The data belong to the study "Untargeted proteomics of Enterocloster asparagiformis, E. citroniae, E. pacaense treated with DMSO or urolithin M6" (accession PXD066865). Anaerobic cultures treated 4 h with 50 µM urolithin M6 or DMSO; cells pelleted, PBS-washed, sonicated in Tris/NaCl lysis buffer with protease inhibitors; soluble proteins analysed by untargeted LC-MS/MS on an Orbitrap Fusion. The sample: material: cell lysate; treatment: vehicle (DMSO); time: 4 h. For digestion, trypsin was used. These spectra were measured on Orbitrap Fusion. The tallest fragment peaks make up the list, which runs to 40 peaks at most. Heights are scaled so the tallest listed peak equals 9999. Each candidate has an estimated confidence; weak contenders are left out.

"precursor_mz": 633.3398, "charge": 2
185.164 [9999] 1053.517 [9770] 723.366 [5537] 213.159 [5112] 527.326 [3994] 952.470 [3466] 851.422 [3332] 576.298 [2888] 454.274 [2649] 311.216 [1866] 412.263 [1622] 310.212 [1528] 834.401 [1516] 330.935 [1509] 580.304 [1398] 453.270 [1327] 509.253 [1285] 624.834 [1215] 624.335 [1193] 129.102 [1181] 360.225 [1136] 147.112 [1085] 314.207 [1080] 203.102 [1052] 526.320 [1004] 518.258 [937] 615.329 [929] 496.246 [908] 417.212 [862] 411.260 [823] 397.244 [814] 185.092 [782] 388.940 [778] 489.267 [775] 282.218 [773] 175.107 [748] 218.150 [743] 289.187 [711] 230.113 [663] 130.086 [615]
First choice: LVTTQFSEAAAK
Assignment confidence: almost certain
Mods: none
Intensity explained: 72%
Cleavages seen: 10 of 11
Neutral mass: 1264.665 Da
Order not fixed by the main ion series: L1-V2
Identified fragments: y1-H2O+ = 129.102 | y1-NH3+ = 130.086 | y1+ = 147.112 | internal TT-CO = 175.107 | internal TT-H2O = 185.092 | a2+ = 185.164 | internal TT = 203.102 | b2+ = 213.159 | y2+ = 218.150 | internal TQ = 230.113 | y3+ = 289.187 | b3+ = 314.207 | y4+ = 360.225 | b4-H2O+ = 397.244 | y8-H2O++ = 417.212 | y5+ = 489.267 | y10-H2O++ = 518.258 | y6+ = 576.298 | prec-H2O++ = 624.335 | prec-H2O++ M+1 = 624.834 | y7+ = 723.366 | y8-NH3+ = 834.401 | y8+ = 851.422 | y9+ = 952.470 | y10+ = 1053.517